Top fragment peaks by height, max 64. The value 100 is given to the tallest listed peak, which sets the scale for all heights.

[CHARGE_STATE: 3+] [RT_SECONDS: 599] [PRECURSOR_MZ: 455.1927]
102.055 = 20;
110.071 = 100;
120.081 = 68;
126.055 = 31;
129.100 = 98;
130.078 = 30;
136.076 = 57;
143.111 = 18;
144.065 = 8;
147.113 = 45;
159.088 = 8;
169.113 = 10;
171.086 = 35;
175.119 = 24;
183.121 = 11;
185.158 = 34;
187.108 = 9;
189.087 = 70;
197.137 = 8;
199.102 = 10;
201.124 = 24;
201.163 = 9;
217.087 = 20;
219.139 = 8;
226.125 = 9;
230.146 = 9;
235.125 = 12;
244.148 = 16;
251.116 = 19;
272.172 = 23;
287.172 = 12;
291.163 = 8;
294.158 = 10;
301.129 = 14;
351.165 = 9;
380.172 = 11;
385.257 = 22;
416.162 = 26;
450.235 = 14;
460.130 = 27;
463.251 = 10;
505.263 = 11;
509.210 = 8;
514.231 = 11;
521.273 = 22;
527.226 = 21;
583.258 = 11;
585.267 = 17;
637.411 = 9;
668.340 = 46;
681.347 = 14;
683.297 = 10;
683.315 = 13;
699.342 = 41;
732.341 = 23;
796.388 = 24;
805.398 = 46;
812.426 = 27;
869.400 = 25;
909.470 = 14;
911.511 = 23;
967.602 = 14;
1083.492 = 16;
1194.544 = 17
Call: SEDYHFAYGM[Oxidation]K
ID confidence: probable
Also possible: n/a
PTMs: oxidation on M10
Error: +0.9 ppm
Matched intensity: 41%
Cleavages seen: 6 of 10
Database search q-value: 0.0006
Order not fixed by the main ion series: S1-Y4, G9-M10
Labelled peaks: E immonium at 102.055, H immonium at 110.071, F immonium at 120.081, Y immonium at 136.076, y1 at 147.113, a2 at 189.087, y3-CH4SO at 287.172, y3 at 351.165, y4-CH4SO at 450.235, y4 at 514.231, y5-CH4SO at 521.273, y5 at 585.267, y6-CH4SO at 668.340, y6 at 732.341, y7-CH4SO at 805.398, y7 at 869.400, y9-CH4SO at 1083.492

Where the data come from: Digestion: trypsin.